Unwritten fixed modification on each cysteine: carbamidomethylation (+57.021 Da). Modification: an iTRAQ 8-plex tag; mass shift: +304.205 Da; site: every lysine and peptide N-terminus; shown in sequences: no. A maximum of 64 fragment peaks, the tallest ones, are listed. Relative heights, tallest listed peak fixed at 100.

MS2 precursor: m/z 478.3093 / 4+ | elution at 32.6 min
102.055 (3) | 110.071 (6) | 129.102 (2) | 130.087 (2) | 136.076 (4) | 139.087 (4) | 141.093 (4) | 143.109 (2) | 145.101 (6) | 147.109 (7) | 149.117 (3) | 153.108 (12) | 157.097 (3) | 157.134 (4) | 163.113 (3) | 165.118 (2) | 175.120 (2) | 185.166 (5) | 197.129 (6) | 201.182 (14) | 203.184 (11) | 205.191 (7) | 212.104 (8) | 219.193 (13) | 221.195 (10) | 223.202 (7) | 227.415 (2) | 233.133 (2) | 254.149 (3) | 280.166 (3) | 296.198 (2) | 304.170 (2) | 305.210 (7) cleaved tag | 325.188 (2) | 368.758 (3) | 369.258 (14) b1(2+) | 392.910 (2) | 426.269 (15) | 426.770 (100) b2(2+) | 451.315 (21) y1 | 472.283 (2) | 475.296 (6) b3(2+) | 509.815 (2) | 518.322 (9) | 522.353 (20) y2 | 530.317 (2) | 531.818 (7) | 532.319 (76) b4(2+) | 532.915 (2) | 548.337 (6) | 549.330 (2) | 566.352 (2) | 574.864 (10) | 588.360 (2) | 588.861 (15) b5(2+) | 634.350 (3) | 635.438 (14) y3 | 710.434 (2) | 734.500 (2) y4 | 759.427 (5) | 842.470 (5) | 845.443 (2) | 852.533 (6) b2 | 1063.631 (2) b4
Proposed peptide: KDPNIVIAK (confidence 0.99)
Formula: C66[13C]21H152N21[15N]3O22
Share of listed intensity explained: 53%
Backbone bonds with an ion: 8 of 8
Neutral mass: 1909.208 Da
Order taken from the database: none

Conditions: The origin of the sample is Capra hircus. Sample conditions: strain: Anhui white goat; material: ovary; itraq mix: prepubertal and pubertal ovaries. Digestion enzyme: trypsin. Acquisition instrument: Q Exactive HF.